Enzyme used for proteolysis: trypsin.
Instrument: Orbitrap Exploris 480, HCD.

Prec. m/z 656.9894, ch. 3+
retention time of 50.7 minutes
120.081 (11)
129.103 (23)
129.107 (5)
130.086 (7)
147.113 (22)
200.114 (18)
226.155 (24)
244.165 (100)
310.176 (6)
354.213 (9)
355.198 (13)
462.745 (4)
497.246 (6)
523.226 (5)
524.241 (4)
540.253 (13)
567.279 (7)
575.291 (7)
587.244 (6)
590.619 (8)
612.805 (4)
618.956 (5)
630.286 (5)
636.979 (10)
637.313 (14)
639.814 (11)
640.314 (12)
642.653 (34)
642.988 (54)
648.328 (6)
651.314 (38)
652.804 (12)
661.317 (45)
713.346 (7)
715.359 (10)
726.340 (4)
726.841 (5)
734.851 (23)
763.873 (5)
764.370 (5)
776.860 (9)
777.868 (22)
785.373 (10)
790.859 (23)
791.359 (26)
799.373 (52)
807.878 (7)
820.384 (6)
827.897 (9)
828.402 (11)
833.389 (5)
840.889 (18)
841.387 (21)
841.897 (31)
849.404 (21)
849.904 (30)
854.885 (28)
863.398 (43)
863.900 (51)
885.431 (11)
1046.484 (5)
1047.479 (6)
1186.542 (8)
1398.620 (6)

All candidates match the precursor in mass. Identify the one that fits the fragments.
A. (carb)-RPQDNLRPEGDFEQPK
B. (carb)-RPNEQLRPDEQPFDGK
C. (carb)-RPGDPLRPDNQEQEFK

Option A. Matched ions (b and y): 14 for A, 8 for B and 3 for C.

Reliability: 0.85
Peak annotations: imm F 120.081, y1-H2O 129.103, y1-NH3 130.086, y1 147.113, b1 200.114, y2-H2O 226.155, y2 244.165, y3-H2O 354.213, y3-NH3 355.198, b4-NH3 523.226, b4 540.253, b9²⁺ 575.291, y15³⁺ 590.619, y5 648.328, prec-NH3³⁺ 651.314, b11-NH3²⁺ 652.804, b11²⁺ 661.317, y12²⁺ 715.359, b12-NH3²⁺ 726.340, b12-NH3²⁺ isotope 726.841, b12²⁺ 734.851, y13-H2O²⁺ 763.873, y13-H2O²⁺ isotope 764.370, b13-NH3²⁺ 790.859, b13-NH3²⁺ isotope 791.359, b13²⁺ 799.373, y7 820.384, y14-H2O²⁺ 827.897, y14-H2O²⁺ isotope 828.402, b14-NH3²⁺ 854.885, b14²⁺ 863.398, b14²⁺ isotope 863.900, y15²⁺ 885.431, y9 1046.484, y9 isotope 1047.479